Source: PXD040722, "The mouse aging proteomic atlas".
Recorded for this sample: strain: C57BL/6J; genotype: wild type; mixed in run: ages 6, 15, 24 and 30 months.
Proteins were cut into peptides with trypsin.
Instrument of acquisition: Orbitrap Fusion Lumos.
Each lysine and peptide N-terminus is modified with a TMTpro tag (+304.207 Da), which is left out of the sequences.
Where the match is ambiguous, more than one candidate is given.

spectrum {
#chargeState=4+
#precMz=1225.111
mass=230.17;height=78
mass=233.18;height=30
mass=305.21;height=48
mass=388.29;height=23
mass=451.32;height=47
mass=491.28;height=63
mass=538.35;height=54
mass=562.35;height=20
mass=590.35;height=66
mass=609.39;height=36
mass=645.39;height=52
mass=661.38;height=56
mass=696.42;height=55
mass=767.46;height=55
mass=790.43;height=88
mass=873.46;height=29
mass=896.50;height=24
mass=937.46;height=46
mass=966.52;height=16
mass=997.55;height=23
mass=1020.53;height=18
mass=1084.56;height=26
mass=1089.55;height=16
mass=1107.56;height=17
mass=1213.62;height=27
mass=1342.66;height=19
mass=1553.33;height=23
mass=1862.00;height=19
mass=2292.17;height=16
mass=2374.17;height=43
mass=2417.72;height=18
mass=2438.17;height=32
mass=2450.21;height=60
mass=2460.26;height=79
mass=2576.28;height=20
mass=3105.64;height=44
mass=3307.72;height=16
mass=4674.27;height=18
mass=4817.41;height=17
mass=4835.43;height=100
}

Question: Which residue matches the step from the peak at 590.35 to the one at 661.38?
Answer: The residue mass of alanine (A) is 71.04, which matches the gap of 71.03.

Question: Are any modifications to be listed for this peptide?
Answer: Modified: yes (oxidation on M6).

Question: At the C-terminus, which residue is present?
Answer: K, lysine.

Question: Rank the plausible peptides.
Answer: GEVAEM(ox)FSYEESNPKDPAAETESKEESTEASASK [very high]

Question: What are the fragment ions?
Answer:
* 790.43 = b5
* 2460.26 = y18
* 590.35 = b3
* 491.28 = b2
* 661.38 = b4
* 696.42 = y4
* 767.46 = y5
* 538.35 = y2
* 645.39 = int PKD
* 305.21 = cleaved tag
* 451.32 = y1
* 937.46 = b6
* 2374.17 = b16-CH4SO
* 609.39 = y3
* 2438.17 = b16
* 873.46 = b6-CH4SO
* 1213.62 = y9
* 896.50 = y6
* 997.55 = y7
* 562.35 = a3
* 1342.66 = y10
* 1862.00 = y12
* 1020.53 = b7-CH4SO
* 1107.56 = b8-CH4SO
* 2292.17 = y16

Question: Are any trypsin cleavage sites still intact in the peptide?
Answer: Missed cleavage count: 2; located after K15 and K24.

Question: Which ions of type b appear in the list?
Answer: b2, b3, b4, b5, b6 and b16.